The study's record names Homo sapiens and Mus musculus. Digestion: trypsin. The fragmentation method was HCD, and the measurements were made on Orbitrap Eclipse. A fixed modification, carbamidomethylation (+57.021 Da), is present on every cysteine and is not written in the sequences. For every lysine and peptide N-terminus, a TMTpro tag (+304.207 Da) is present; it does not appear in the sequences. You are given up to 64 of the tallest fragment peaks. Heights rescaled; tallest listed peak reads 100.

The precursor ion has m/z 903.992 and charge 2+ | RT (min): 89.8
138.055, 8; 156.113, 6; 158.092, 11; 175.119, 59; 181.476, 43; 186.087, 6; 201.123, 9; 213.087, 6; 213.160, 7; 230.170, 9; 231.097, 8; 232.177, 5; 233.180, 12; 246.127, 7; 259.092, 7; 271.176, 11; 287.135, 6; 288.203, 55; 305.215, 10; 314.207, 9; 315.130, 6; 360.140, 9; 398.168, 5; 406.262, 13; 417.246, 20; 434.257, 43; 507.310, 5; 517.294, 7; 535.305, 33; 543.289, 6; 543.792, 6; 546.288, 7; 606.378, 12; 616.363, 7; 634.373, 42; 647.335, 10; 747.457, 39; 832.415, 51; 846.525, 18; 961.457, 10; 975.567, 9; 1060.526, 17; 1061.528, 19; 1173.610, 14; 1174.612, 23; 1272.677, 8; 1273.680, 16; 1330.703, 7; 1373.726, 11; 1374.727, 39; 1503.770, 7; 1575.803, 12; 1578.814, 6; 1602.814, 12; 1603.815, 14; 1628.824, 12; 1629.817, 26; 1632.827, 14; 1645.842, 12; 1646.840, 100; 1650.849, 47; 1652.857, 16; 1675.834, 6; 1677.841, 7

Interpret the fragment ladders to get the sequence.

Given a precursor m/z of 903.992 and a charge of 2+, the neutral mass equals 1805.969 Da.

y series, C-terminal end first, starting from the mass of water plus a proton (19.018):
y1 175.119: +156.101 = R
y2 288.203: +113.084 = L/I
y3 417.246: +129.043 = E
y4 546.288: +129.042 = E
y5 647.335: +101.047 = T
y7 832.415: +185.080 = a gap that may be A + N, or G + Q (this step gives no order)
y8 961.457: +129.042 = E
y9 1060.526: +99.069 = V
y10 1173.610: +113.084 = L/I
y11 1272.677: +99.067 = V
y12 1373.726: +101.049 = T
Between the last y ion and the whole peptide (MH+): 433.25 = E with the terminal +304.21

b ladder as read from the N-terminus, with a proton (1.007) as the base:
b1 434.257: +433.250 = E with the terminal +304.21
b2 535.305: +101.048 = T
b3 634.373: +99.068 = V
b4 747.457: +113.084 = L/I
b5 846.525: +99.068 = V
b6 975.567: +129.042 = E

Partial sequence: ETVLVE<185.080>TEELR. Mass does not tell L from I, so L stands for either.

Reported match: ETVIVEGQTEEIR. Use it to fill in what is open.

GQ weighs 185.080, for the gap of 185.080.
The peptide's calculated mass is 1805.970 Da.

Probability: 0.99
Interpreted peaks:
| m/z | ion |
|---|---|
| 158.092 | y1-NH3 |
| 175.119 | y1 |
| 186.087 | int(GQ) |
| 201.123 | int(TV) |
| 213.087 | int(TE-H2O) |
| 213.160 | int(VI) |
| 231.097 | int(TE) |
| 259.092 | int(EE) |
| 271.176 | y2-NH3 |
| 287.135 | int(GQT) |
| 288.203 | y2 |
| 305.215 | cleaved tag |
| 314.207 | int(TVI) |
| 315.130 | int(EGQ) |
| 360.140 | int(TEE) |
| 406.262 | a1 |
| 417.246 | y3 |
| 434.257 | b1 |
| 507.310 | a2 |
| 517.294 | b2-H2O |
| 535.305 | b2 |
| 546.288 | y4 |
| 606.378 | a3 |
| 616.363 | b3-H2O |
| 634.373 | b3 |
| 647.335 | y5 |
| 747.457 | b4 |
| 832.415 | y7 |
| 846.525 | b5 |
| 961.457 | y8 |
| 975.567 | b6 |
| 1060.526 | y9 |
| 1061.528 | y9 iso1 |
| 1173.610 | y10 |
| 1272.677 | y11 |
| 1373.726 | y12 |